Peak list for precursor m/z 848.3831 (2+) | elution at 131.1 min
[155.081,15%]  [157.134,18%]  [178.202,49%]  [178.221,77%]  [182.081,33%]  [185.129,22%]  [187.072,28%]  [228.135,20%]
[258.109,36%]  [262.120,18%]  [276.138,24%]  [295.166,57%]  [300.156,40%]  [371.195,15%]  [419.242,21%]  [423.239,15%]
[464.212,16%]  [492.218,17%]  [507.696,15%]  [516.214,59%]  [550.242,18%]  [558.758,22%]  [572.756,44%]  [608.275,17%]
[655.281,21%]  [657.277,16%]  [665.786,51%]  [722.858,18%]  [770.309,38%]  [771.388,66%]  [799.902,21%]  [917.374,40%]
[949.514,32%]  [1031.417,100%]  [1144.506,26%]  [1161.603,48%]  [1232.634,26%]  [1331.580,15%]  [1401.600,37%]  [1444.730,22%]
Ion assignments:
ion	m/z
internal LA-CO	157.134
y1	182.081
internal LA	185.129
internal AD	187.072
internal NL	228.135
internal ADA	258.109
internal FN	262.120
b2	276.138
y2	295.166
internal LAD	300.156
internal LADA	371.195
b4	492.218
b8-NH3++	507.696
b8++	516.214
b9++	572.756
b10++	608.275
b5	655.281
b11-NH3++	657.277
b11++	665.786
b6	770.309
b7	917.374
b8	1031.417
b9	1144.506
b12	1401.600
Peptide matches:
  M(+15.99)KESYDFNLADALY | 99%
Mods: oxidation on M1
Chemical formula: C76H110N16O26S
Precursor error: +1.1 ppm
Intensity explained: 62%
Source protein: Cystatin kininogen-type domain-containing protein (KNG1, G7MK69)
Position in protein: 631-644
Taxon: Macaca mulatta
Residues whose order the peaks leave open: M1-K2, E3-S4

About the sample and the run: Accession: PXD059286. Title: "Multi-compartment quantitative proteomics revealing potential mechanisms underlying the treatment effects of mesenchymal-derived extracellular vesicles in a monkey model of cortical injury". The biological source of the sample is Macaca mulatta. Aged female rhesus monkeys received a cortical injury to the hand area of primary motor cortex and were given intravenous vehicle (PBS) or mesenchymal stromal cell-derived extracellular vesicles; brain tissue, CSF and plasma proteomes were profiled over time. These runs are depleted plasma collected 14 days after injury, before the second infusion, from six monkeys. The protease used was trypsin. The instrument in this experiment was Orbitrap Fusion Lumos; ions were fragmented by HCD.